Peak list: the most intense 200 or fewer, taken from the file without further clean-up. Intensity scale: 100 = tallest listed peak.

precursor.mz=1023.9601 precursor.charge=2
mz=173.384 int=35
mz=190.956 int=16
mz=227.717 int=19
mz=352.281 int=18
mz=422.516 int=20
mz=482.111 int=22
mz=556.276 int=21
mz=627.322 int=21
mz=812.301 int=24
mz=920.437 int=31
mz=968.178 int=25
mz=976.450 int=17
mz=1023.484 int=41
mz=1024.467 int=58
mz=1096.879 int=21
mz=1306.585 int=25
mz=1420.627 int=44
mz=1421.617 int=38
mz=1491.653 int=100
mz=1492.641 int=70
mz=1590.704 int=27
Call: AAGGEAVANGDDVSSWEGAQR
Probability correct: 90%
Could also be: none
Elemental formula: C83H127N27O34
Calculated monoisotopic mass: 2045.9039 Da
Error: +0.9 ppm
Share of listed intensity explained: 39%
Backbone bonds with an ion: 5 of 20
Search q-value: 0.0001
From protein: Putative short-chain type dehydrogenase/reductase (FEAC_14920, A0A0D8FTW6)
Protein positions: 62-82
Order not fixed by the main ion series: A1-A6, G10-V13, S14-R21
Ion assignments: 1491.653 [y14], 1420.627 [y13], 920.437 [y8], 1590.704 [y15], 1306.585 [y12], 556.276 [b7], 627.322 [b8]

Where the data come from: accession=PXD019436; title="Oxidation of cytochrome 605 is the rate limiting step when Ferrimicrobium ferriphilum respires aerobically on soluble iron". Derived from Ferrimicrobium acidiphilum DSM 19497. The digest was prepared with trypsin. The peptide ions were fragmented by HCD; the mass spectrometer was Orbitrap Fusion.